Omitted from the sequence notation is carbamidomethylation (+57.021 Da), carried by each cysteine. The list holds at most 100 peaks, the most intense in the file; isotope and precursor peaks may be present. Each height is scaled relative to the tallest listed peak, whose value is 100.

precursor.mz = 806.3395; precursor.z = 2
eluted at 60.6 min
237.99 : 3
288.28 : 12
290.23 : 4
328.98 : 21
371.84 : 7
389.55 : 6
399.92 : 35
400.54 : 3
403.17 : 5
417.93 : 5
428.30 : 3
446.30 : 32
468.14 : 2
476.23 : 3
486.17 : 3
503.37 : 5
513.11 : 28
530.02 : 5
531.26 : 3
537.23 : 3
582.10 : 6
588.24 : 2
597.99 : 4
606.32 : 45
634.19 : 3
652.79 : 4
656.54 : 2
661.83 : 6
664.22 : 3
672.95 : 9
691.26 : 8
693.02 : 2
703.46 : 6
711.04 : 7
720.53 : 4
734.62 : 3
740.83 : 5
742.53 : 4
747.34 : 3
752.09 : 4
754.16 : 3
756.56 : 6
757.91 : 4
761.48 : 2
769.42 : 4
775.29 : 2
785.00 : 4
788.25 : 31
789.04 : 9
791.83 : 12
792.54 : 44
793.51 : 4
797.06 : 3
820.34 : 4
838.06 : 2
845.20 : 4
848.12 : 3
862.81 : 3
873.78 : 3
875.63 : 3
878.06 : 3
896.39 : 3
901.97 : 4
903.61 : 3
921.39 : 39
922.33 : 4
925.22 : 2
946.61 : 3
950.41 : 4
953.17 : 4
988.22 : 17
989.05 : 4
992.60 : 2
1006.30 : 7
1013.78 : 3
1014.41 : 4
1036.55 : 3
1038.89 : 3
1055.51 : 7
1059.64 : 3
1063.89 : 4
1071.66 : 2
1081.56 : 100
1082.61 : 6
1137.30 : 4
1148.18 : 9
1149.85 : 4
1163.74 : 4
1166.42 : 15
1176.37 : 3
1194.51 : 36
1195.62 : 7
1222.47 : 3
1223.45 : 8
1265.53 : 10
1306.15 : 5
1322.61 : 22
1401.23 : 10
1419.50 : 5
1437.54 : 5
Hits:
1. ECGALCEWCGTLR, confident
Chemical formula: C65H102N20O22S3
Monoisotopic mass: 1610.6640 Da
Mass error: +0.3 ppm
Explained intensity: 55%
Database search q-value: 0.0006
Organism: Nephila pilipes
Neutral mass: 1610.664 Da
What each peak is:
ion	m/z
y2	288.28
y4	446.30
y5	606.32
y6	792.54
y7	921.39
y8	1081.56
y9	1194.51
y10	1265.53
y11	1322.61
b2	290.23
b5	531.26
b6	691.26
b7	820.34
b8	1006.30
b9	1166.42
b10	1223.45
b12	1437.54
y4-H2O	428.30
b3-H2O	328.98
b5-H2O	513.11
b12-H2O	1419.50
y6 13C	793.51
y7 13C	922.33
y8 13C	1082.61
y9 13C	1195.62

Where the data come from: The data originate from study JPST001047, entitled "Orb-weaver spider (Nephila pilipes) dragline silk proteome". The analysed material came from Nephila pilipes. Sample conditions: material: dragline silk. Cleaved with trypsin. Instrument of acquisition: LTQ Orbitrap. Fragments were measured at unit resolution, so match them within 0.5 m/z.